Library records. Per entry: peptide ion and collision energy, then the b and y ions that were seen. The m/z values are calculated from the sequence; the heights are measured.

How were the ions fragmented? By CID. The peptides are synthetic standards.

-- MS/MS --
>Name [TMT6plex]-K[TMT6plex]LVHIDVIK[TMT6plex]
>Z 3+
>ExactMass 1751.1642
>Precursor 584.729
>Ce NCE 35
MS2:
294.718;10 = y3++,
350.760;25 = b2++,
376.276;39 = y1,
400.294;33 = b3++,
468.823;100 = b4++,
477.303;14 = y6++,
489.360;45 = y2,
525.365;45 = b5++,
526.837;9 = y7++,
587.428;3 = b1,
588.428;16 = y3,
632.413;36 = b7++,
688.955;21 = b8++,
700.512;9 = b2,
703.455;67 = y4,
799.581;88 = b3,
816.539;30 = y5,
936.639;4 = b4,
953.598;17 = y6,
1052.667;2 = y7,
1164.750;1 = b6,
1165.751;2 = y8

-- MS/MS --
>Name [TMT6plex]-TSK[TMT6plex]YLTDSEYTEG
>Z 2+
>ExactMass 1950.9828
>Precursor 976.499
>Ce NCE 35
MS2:
331.218;1 = b1,
469.193;5 = y4,
576.855;8 = b6++,
598.235;2 = y5,
634.369;98 = b7++,
677.885;13 = b8++,
742.406;100 = b9++,
775.508;5 = b3,
811.393;2 = y12++,
823.938;84 = b10++,
874.461;34 = b11++,
901.342;4 = y8,
938.571;57 = b4,
1051.655;10 = b5,
1152.703;5 = b6,
1267.730;12 = b7,
1354.762;3 = b8,
1483.804;7 = b9,
1621.779;2 = y12,
1646.868;3 = b10

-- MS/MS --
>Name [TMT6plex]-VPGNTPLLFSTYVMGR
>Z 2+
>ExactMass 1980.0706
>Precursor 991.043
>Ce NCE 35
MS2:
329.239;26 = b1,
462.249;3 = y4,
483.313;2 = b3,
597.356;4 = b4,
625.313;3 = y5,
642.344;2 = y11++,
692.868;1 = y12++,
698.403;9 = b5,
726.360;4 = y6,
749.890;1 = y13++,
813.392;12 = y7,
826.927;41 = y15++,
908.540;9 = b7,
960.461;21 = y8,
1021.624;4 = b8,
1073.545;11 = y9,
1168.693;3 = b9,
1186.629;3 = y10,
1255.725;2 = b10,
1283.682;42 = y11,
1356.772;1 = b11,
1384.729;5 = y12,
1498.772;3 = y13,
1519.836;2 = b12,
1555.794;4 = y14,
1618.904;1 = b13,
1652.846;100 = y15,
1806.966;2 = b15

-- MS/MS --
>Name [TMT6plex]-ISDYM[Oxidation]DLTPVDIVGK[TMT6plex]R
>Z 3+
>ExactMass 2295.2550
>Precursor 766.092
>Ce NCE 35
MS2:
401.279;100 = y5++,
545.313;50 = b3,
556.853;38 = y8++,
663.919;75 = y10++,
876.482;25 = y13++,
970.439;38 = b6,
977.511;25 = y15++,
1112.699;25 = y8,
1495.719;12 = b11

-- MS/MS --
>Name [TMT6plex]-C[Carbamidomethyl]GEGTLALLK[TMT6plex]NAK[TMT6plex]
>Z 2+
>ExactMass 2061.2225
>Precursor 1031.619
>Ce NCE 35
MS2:
376.276;16 = y1,
390.201;9 = b1,
447.313;16 = y2,
561.356;20 = y3,
572.895;4 = y6++,
576.265;20 = b3,
608.413;3 = y7++,
633.286;8 = b4,
664.955;5 = y8++,
715.479;3 = y9++,
734.334;24 = b5,
743.990;13 = y10++,
751.444;10 = b10++,
808.511;17 = y11++,
837.022;14 = y12++,
843.984;15 = b12++,
847.418;33 = b6,
918.614;100 = y4,
1031.539;3 = b8,
1144.623;51 = b9,
1215.819;31 = y7,
1328.903;16 = y8,
1429.951;4 = y9,
1486.972;22 = y10,
1501.881;11 = b10,
1616.015;11 = y11,
1673.036;12 = y12,
1686.961;10 = b12

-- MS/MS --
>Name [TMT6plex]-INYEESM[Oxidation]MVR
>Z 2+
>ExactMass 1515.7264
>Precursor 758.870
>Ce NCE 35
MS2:
274.187;2 = y2,
343.254;26 = b1,
405.228;5 = y3,
457.297;16 = b2,
530.726;3 = y8++,
552.263;3 = y4,
587.747;3 = y9++,
620.361;13 = b3,
639.295;42 = y5,
749.403;100 = b4,
768.338;14 = y6,
878.446;63 = b5,
897.380;9 = y7,
965.478;8 = b6,
1060.444;10 = y8,
1112.513;14 = b7,
1174.487;33 = y9,
1243.554;11 = b8,
1342.622;26 = b9